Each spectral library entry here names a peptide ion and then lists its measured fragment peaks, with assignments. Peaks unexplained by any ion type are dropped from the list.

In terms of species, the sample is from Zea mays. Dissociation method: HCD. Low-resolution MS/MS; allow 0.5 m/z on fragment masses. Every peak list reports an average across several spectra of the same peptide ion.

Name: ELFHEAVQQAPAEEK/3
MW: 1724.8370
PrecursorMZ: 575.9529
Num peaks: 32
147.1 93 y1
215.2 110 a2
258.2 128 y2-H2O
276.2 152 y2
287.3 172 y5++
405.3 105 y3
442.0 91 y8-H2O++
476.3 157 y4
509.3 105 b4-H2O
555.4 81 y5-H2O
573.4 999 y5
638.4 320 b5-H2O
639.4 98 b5-H2O iso1
644.4 382 y6
645.4 105 y6 iso1
656.4 160 b5
699.5 63 a6
709.4 517 b6-H2O
710.4 189 b6-H2O iso1
727.4 403 b6
728.5 155 b6 iso1
754.5 67 y7-H2O
755.4 269 y7-NH3
756.4 69 y7-NH3 iso1
772.5 119 y7
808.5 217 b7-H2O
809.5 113 b7-H2O iso1
826.5 337 b7
827.5 161 b7 iso1
936.6 62 b8-H2O
954.5 148 b8
955.6 62 b8 iso1
Probability correct: 99%

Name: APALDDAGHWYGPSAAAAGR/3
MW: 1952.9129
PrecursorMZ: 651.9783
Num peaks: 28
136.0 142 imm(Y)
141.2 313 a2
159.1 415 imm(W)
169.1 894 b2
175.1 314 y1
240.1 225 b3
286.2 101 y3-NH3
374.4 107 y4
424.8 110 b9++
445.3 123 y5
468.3 174 b5
516.3 159 y6
603.4 105 y7
622.5 156 y12++
686.5 242 y14++
700.5 300 y8
701.5 102 y8 iso1
744.1 191 y15++
757.5 962 y9
758.5 246 y9 iso1
801.6 291 y16++
848.5 165 b9
857.9 200 y17++
893.4 356 y18++
920.6 722 y10
921.5 206 y10 iso1
1106.6 999 y11
1107.6 388 y11 iso1
Probability correct: 99%